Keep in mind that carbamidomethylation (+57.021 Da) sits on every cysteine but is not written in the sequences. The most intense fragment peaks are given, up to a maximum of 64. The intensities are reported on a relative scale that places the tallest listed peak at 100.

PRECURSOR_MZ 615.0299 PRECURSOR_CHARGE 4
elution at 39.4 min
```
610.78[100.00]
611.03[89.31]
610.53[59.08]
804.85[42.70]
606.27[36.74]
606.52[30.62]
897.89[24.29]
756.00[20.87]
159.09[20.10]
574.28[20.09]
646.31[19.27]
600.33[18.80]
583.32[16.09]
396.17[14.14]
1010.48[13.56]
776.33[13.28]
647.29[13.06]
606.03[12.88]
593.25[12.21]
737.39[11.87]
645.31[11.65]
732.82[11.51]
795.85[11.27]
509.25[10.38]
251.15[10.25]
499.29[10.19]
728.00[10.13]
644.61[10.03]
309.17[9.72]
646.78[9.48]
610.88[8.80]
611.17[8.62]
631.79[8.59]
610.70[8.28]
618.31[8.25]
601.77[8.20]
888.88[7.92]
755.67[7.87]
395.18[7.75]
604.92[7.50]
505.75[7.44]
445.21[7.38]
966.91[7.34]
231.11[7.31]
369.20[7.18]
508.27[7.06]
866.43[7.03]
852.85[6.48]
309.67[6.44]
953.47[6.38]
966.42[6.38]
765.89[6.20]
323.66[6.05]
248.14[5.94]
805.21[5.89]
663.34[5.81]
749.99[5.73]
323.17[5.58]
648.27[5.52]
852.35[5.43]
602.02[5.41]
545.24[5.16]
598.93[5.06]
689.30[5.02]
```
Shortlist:
1. QFHLHWGSSDDHGSEHTVD(-h2o)GVK 0.75
2. QFHLHWGSSDDHGSEHT(-h2o)VDGVK 0.10
3. something unlisted 0.15
The fragments leave the site open.
Protein match: Carbonic anhydrase 3 (Ca3, P16015) | Organism: Mus musculus | Precursor neutral mass: 2456.090 Da
What each peak is, assuming the first:
- imm W, 159.09
- a2, 248.14
- int(HL), 251.15
- b5-H2O++, 323.17
- b5-NH3++, 323.66
- y7++, 369.20
- b3-H2O, 395.18
- b3-NH3, 396.17
- b7-NH3++, 445.21
- y5, 499.29
- y10++, 505.75
- b4-H2O, 508.27
- b4-NH3, 509.25
- y11++, 574.28
- y17+++, 598.93
- y6, 600.33
- prec-H2O++++, 610.53
- prec-NH3++++, 610.78
- prec-NH3++++ isotope, 611.03
- y12++, 631.79
- y18+++, 644.61
- b5-NH3, 646.31
- b11-H2O++, 646.78
- b5, 663.34
- y13++, 689.30
- y20+++, 728.00
- y14++, 732.82
- y7, 737.39
- y15++, 776.33
- y16-H2O++, 795.85
- y16++, 804.85
- b15-NH3++, 852.35
- b15-NH3++ isotope, 852.85
- y8, 866.43
- y17-H2O++, 888.88
- y17++, 897.89
- y9, 953.47
- y18++, 966.42
- y10, 1010.48

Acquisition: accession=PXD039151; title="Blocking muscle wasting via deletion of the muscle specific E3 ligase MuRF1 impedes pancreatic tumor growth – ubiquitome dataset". Species of origin: Mus musculus. The sample: material: tibialis anterior muscle (pooled); extract: diGly (K-ε-GG) ubiquitin remnant peptide enrichment. Digestion of the proteins employed trypsin. Which instrument and fragmentation? Orbitrap Fusion Lumos and HCD.